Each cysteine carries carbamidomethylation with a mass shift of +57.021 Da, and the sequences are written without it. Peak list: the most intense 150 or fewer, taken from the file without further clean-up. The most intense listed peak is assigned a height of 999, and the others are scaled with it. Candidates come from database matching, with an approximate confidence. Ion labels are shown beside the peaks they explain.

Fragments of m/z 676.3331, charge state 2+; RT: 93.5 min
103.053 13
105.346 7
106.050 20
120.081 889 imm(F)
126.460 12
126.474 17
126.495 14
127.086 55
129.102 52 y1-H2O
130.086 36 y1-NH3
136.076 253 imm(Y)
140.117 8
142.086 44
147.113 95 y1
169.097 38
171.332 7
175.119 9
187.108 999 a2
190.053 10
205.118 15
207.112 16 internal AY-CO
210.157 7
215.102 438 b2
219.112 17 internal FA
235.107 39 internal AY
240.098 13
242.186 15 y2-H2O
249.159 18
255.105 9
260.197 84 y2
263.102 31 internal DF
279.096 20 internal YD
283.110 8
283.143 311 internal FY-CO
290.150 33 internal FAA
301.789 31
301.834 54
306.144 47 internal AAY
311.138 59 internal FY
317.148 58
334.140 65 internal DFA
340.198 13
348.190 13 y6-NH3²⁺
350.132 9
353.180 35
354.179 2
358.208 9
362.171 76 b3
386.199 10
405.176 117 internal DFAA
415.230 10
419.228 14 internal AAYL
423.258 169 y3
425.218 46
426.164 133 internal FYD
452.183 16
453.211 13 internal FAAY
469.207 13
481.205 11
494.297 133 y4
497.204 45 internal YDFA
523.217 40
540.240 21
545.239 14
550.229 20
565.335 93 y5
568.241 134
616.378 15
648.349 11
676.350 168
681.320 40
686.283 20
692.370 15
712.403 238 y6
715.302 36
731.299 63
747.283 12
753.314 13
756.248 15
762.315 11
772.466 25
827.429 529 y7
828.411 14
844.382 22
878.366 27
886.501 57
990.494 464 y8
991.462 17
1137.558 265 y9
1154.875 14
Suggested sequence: DVFYDFAAYLK [very strong]
Modifications: none; Calculated mass: 1350.6496 Da; Precursor mass error: +1.5 ppm; Explained intensity: 80%; Bond coverage: 9 of 10; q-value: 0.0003; Cleavage: one end was not made by the enzyme; Order not shown by the fragments: D1-V2

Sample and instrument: Biological source: Sordaria macrospora. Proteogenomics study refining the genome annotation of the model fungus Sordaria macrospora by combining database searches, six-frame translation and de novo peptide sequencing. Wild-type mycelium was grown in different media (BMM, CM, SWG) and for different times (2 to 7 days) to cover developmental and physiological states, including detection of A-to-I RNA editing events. Proteins were digested with trypsin.